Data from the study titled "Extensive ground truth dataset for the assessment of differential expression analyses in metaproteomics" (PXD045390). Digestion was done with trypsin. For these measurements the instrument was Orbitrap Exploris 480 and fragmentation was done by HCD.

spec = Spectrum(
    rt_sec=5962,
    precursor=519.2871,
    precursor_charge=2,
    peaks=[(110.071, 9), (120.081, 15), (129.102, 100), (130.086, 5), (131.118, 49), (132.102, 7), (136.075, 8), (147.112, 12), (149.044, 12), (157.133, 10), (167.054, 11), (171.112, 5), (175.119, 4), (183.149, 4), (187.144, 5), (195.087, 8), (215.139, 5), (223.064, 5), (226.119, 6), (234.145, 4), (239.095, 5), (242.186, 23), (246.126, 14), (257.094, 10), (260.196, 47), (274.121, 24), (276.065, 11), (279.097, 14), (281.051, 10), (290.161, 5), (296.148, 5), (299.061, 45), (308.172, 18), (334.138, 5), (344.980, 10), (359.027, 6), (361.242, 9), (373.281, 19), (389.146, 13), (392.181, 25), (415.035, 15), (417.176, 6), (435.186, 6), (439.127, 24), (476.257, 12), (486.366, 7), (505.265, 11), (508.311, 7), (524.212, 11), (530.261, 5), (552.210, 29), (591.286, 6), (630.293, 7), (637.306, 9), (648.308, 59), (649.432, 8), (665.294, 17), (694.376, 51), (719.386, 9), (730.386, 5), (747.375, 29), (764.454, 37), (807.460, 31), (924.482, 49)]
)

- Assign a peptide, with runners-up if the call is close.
  LC(cam)DYILKL (confidence 99%)

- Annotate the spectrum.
  y1+	132.102
immonium Y	136.075
y2-H2O+	242.186
a2+	246.126
y2+	260.196
b2+	274.121
y3+	373.281
b3+	389.146
internal DYI	392.181
internal C(cam)DY	439.127
y4+	486.366
internal DYIL	505.265
a4+	524.212
b4+	552.210
y5+	649.432
b5+	665.294
y6+	764.454
y7+	924.482
Another precursor seems to contribute: HGLPADGVLGEFTLK, 3+, precursor 518.62. Ions: y1+ 147.112, b2+ 195.087, b3+ 308.172, y3+ 361.242, b5+ 476.257, y4+ 508.311, b6+ 591.286, b7+ 648.308, y6+ 694.376, b8+ 747.375, y7+ 807.460